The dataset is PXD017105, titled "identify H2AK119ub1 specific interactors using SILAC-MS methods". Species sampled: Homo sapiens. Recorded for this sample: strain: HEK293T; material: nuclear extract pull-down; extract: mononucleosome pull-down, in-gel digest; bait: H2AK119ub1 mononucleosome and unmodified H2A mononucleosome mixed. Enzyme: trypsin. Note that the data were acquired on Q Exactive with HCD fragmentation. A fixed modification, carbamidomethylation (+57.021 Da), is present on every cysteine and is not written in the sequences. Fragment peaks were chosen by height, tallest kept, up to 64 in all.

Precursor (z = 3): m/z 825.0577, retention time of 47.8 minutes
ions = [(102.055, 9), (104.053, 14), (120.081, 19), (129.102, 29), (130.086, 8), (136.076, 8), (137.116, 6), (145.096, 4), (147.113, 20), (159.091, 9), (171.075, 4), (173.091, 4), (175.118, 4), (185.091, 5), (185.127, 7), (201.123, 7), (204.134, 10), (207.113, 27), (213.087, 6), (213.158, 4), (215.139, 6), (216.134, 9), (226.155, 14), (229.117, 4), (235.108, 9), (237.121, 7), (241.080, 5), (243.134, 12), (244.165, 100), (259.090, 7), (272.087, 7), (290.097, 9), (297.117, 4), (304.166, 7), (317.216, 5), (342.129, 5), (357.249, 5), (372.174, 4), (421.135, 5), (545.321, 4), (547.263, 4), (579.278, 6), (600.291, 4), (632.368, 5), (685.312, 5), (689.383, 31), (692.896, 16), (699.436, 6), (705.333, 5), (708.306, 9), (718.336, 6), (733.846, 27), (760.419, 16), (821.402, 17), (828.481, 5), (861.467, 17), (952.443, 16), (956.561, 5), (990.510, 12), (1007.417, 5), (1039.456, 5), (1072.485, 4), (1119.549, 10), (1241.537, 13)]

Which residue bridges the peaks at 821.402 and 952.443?
The match is methionine (M): gap 131.041, residue mass 131.040.

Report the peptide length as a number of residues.
The peptide has 23 residues.

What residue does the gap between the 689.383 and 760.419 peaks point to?
Subtraction gives 71.036, which matches the residue mass of alanine (A) (71.037).

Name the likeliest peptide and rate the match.
SFSKEELMSSDLEETAGSTSIPK
Certainty: very strong

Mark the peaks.
102.06: imm. E, 104.05: imm. M, 120.08: imm. F, 129.10: y1-H2O+, 130.09: y1-NH3+, 145.10: int(TA-CO), 147.11: y1+, 173.09: int(TA), 201.12: int(SI), 207.11: a2+, 215.14: int(EL-CO), 216.13: int(SK), 226.16: y2-H2O+, 229.12: int(DL), 235.11: b2+, 241.08: int(EE-H2O), 243.13: int(EL), 244.17: y2+, 259.09: int(EE), 272.09: int(SSD-H2O), 290.10: int(SSD), 357.25: y3+, 372.17: int(EEL), 421.14: int(MSSD), 579.28: b5+, 689.38: y7+, 760.42: y8+, 821.40: b7+, 861.47: y9+, 952.44: b8+, 990.51: y10+, 1119.55: y11+, 1241.54: b11+

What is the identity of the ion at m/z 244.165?
m/z 244.165 is assigned as y2+, that is, the last 2 residues (PK), charge 1+.

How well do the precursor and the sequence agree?
Since the calculated m/z is 825.0599, the error works out to -2.6 ppm.

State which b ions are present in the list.
b2, b5, b7, b8 and b11.

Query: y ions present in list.
y1, y2, y3, y7, y8, y9, y10 and y11.